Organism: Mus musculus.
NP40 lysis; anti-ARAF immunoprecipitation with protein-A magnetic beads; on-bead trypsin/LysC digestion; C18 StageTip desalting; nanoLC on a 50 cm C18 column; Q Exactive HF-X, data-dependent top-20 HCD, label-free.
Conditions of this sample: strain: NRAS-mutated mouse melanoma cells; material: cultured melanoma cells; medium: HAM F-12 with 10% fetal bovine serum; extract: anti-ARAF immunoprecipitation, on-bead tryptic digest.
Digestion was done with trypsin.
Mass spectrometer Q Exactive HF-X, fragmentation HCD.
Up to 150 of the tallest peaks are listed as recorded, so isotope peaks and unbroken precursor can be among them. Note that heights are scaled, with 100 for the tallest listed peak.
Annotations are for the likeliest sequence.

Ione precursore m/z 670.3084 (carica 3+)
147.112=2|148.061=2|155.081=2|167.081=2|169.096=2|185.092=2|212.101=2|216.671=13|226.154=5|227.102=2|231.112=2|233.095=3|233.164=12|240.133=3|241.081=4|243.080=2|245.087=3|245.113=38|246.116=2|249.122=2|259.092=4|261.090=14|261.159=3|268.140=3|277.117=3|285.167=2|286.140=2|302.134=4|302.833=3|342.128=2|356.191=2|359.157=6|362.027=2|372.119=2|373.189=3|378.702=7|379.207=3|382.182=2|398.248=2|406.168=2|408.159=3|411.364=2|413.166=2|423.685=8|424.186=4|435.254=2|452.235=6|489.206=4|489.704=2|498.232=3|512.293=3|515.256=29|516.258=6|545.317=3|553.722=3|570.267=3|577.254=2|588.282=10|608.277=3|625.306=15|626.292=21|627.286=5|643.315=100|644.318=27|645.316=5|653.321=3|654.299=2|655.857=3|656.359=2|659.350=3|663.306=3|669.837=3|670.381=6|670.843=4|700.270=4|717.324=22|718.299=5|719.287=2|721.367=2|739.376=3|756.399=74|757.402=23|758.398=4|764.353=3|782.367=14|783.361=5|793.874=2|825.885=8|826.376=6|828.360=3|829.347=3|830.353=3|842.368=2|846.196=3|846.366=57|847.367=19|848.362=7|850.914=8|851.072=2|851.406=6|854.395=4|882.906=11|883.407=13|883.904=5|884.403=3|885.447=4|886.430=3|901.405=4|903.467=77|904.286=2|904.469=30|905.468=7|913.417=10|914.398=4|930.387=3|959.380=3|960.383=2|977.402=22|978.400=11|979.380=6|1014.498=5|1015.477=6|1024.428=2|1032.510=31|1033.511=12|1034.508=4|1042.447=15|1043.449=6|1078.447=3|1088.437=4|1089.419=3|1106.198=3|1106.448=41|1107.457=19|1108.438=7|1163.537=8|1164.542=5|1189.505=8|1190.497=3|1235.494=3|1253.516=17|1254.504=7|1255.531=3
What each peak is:
* 148.061 = y(1)+ +E
* 245.113 = y(2)+ +P
* 302.134 = y(3)+ +G
* 359.157 = y(4)+ +G
* 515.256 = y(5)+ +R
* 643.315 = y(6)+ +Q
* 756.399 = y(7)+ +I
* 378.702 = y(7)++
* 903.467 = y(8)+ +F
* 452.235 = y(8)++
* 1032.510 = y(9)+ +E
* 1163.537 = y(10)+ +M
* 226.154 = b(2)+ +KP
* 373.189 = b(3)+ +M[Oxidation]
* 588.282 = b(5)+ +SQ
* 717.324 = b(6)+ +E
* 846.366 = b(7)+ +E
* 423.685 = b(7)++
* 977.402 = b(8)+ +M
* 489.206 = b(8)++
* 1106.448 = b(9)+ +E
* 553.722 = b(9)++
* 1253.516 = b(10)+ +F
* 825.885 = b(13)++ +IQR
* 854.395 = b(14)++ +G
* 882.906 = b(15)++ +G
* 227.102 = y(2)-H2O+
* 498.232 = y(5)-NH3+
* 249.122 = y(5)-H2O++
* 625.306 = y(6)-H2O+
* 626.292 = y(6)-NH3+
* 739.376 = y(7)-NH3+
* 885.447 = y(8)-H2O+
* 886.430 = y(8)-NH3+
* 1014.498 = y(9)-H2O+
* 1015.477 = y(9)-NH3+
* 570.267 = b(5)-H2O+
* 653.321 = b(6)-CH4SO+
* 782.367 = b(7)-CH4SO+
* 828.360 = b(7)-H2O+
* 829.347 = b(7)-NH3+
* 1042.447 = b(9)-CH4SO+
* 1088.437 = b(9)-H2O+
* 1089.419 = b(9)-NH3+
* 1235.494 = b(10)-H2O+
* 1078.447 = a(9)+
* 155.081 = int. GP
* 212.101 = int. GGP
* 233.095 = int. EM-CO
* 233.164 = int. FI-CO
* 241.081 = int. EE-H2O
* 243.080 = int. EM-H2O
* 259.092 = int. EE
* 261.090 = int. EM
* 261.159 = int. FI
* 277.117 = int. EF
* 285.167 = int. QR
* 398.248 = int. IQR
* 408.159 = int. MEF
* 545.317 = int. FIQR
* 246.116 = y(2)+ 13C
* 379.207 = y(7)++ 13C
* 424.186 = b(7)++ 13C
* 489.704 = b(8)++ 13C
* 516.258 = y(5)+ 13C
* 644.318 = y(6)+ 13C
* 645.316 = y(6)+ 13C2
* 757.402 = y(7)+ 13C
* 758.398 = y(7)+ 13C2
* 830.353 = b(7)-NH3+ 13C
* 847.367 = b(7)+ 13C
* 848.362 = b(7)+ 13C2
* 883.407 = b(15)++ 13C
* 883.904 = b(15)++ 13C2
* 884.403 = b(15)++ 13C3
* 904.469 = y(8)+ 13C
* 905.468 = y(8)+ 13C2
* 978.400 = b(8)+ 13C
* 1033.511 = y(9)+ 13C
* 1034.508 = y(9)+ 13C2
* 1043.449 = b(9)-CH4SO+ 13C
* 1107.457 = b(9)+ 13C
* 1164.542 = y(10)+ 13C
Rank 1: KPM[Oxidation]SQEEMEFIQRGGPE
Estimated confidence: 99%
Alternative assignments: none
PTMs: oxidation on M3 | Calculated monoisotopic mass: 2007.9030 Da | Intensity explained: 82% | Precursor neutral mass: 2007.903 Da